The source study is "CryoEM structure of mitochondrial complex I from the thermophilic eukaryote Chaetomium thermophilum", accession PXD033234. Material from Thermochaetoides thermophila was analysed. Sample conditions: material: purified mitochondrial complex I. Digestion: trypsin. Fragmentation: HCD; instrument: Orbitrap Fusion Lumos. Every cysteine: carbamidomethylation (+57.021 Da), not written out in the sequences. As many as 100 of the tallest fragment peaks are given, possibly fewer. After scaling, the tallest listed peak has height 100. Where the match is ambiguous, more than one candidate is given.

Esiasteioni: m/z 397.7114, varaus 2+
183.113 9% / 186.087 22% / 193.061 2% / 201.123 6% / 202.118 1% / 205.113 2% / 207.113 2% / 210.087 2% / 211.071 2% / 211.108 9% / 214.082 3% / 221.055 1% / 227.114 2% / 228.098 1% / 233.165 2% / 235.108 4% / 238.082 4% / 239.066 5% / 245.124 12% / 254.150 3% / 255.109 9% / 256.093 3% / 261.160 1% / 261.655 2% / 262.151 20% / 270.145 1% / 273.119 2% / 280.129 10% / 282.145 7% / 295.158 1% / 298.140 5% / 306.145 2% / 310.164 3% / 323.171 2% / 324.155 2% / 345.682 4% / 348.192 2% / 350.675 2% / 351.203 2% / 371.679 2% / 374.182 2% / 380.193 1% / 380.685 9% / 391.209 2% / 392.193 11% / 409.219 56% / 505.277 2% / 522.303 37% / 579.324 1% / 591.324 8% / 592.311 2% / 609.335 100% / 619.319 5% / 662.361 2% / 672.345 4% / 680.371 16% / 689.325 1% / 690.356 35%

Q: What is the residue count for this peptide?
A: A total of 7 residues.

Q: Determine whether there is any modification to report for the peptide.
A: No modifications to list.

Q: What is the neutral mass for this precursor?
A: 793.408 Da, calculated as (m/z − 1.00728) × 2.

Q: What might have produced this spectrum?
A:
1) NASLFSR (prob. 0.99)

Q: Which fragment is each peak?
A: 609.335 is y(5), 409.219 is y(3), 522.303 is y(4), 186.087 is b(2), 262.151 is y(2), 680.371 is y(6), 245.124 is a(3), 392.193 is y(3)-NH3, 183.113 is int(SL-H2O), 255.109 is b(3)-H2O, 591.324 is y(5)-H2O, 201.123 is int(SL), 235.108 is int(FS), 256.093 is b(3)-NH3, 391.209 is y(3)-H2O, 273.119 is b(3), 348.192 is int(SLF), 592.311 is y(5)-NH3, 207.113 is int(FS-CO), 233.165 is int(LF-CO), 662.361 is y(6)-H2O, 505.277 is y(4)-NH3, 261.655 is y(4)^2, 261.160 is int(LF)

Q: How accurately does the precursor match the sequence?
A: The calculated m/z equals 397.7114; accordingly, the error equals 0.0 ppm.